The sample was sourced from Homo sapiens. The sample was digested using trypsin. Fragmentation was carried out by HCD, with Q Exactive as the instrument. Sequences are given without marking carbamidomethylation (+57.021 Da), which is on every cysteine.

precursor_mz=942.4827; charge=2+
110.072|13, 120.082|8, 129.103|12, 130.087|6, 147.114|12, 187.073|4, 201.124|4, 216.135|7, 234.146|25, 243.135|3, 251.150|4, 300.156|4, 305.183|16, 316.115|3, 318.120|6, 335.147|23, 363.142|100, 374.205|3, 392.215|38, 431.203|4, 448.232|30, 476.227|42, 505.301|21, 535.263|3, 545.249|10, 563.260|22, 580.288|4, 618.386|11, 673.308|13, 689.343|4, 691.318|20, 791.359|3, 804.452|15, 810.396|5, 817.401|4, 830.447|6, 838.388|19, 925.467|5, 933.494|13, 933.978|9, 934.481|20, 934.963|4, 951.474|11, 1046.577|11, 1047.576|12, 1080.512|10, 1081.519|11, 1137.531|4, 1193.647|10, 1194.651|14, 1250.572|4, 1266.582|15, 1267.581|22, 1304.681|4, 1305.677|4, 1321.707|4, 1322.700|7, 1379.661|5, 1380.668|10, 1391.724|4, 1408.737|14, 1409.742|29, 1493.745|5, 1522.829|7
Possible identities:
1) ENPLSQFLEGEILSASK with a sodium ion in place of a proton (+21.982 Da); the site is not settled: 0.90
Protein: Cyclic GMP-AMP synthase (CGAS, Q8N884) | Organism: Homo sapiens | Observed mass: 1882.951 Da
Fragment matches:
| m/z | ion |
|---|---|
| 120.082 | imm(F) |
| 129.103 | y1-18 |
| 130.087 | y1-17 |
| 147.114 | y1 |
| 216.135 | y2-18 |
| 234.146 | y2 |
| 300.156 | internal LEG |
| 305.183 | y3 |
| 316.115 | internal EGE |
| 374.205 | y4-18 |
| 392.215 | y4 |
| 505.301 | y5 |
| 618.386 | y6 |
| 804.452 | y8 |
| 933.494 | y9 |
| 1046.577 | y10 |
| 1047.576 | y10 iso1 |
| 1080.512 | b9 |
| 1081.519 | b9 iso1 |
| 1137.531 | b10 |
| 1193.647 | y11 |
| 1194.651 | y11 iso1 |
| 1304.681 | y12-17 |
| 1305.677 | y12-17 iso1 |
| 1321.707 | y12 |
| 1379.661 | b12 |
| 1391.724 | y13-17 |
| 1408.737 | y13 |